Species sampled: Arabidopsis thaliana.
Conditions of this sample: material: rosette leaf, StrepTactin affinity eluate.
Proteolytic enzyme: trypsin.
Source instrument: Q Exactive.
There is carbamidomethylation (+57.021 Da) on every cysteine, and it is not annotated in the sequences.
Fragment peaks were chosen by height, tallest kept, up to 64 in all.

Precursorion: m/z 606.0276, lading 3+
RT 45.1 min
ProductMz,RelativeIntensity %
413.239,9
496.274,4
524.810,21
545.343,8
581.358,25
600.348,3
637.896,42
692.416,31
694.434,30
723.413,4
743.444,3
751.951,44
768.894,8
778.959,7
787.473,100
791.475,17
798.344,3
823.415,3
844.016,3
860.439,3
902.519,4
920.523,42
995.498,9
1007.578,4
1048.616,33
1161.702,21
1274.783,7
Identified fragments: y4 545.343, y5 692.416, y6 791.475, y7 920.523, y8 1048.616, y8++ 524.810, y9 1161.702, y9++ 581.358, y10 1274.783, y10++ 637.896, y11++ 694.434, y12++ 751.951, y13++ 787.473, y14++ 844.016, y7-H2O 902.519, y12-NH3++ 743.444, y13-NH3++ 778.959, b9-H2O 1007.578, precursor-NH3+++ 600.348, internal-IADI 413.239
Proposed peptides:
#1 EIADILLKEVFERLK, probability 0.99
Modified residues: none; Molecular formula: C84H142N20O24; Calculated monoisotopic mass: 1815.0506 Da; Mass error: +5.7 ppm; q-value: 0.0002; Order not fixed by the main ion series: E12-K15